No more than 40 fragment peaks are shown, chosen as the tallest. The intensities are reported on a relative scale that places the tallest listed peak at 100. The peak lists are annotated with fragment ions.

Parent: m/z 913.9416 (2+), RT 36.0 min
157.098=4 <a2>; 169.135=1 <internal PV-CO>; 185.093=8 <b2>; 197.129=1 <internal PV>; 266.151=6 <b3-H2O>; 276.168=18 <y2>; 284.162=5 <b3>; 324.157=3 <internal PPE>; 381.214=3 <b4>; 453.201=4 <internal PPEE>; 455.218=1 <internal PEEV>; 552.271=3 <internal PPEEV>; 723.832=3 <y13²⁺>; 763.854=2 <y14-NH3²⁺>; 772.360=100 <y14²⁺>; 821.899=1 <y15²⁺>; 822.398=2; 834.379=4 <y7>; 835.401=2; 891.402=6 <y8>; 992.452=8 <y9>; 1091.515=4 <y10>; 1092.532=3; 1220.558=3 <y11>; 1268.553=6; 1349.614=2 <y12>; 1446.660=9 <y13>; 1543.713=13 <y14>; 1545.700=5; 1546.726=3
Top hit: SPVPPEEVTGPSQMDTR (prob. 99%)
Matched intensity: 91%; Bond coverage: 10 of 16; Protein's organism: Homo sapiens; Order not fixed by the main ion series: S1-P2, P11-D15, T16-R17

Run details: Origin (species): Homo sapiens. The experiment used HCD for fragmentation.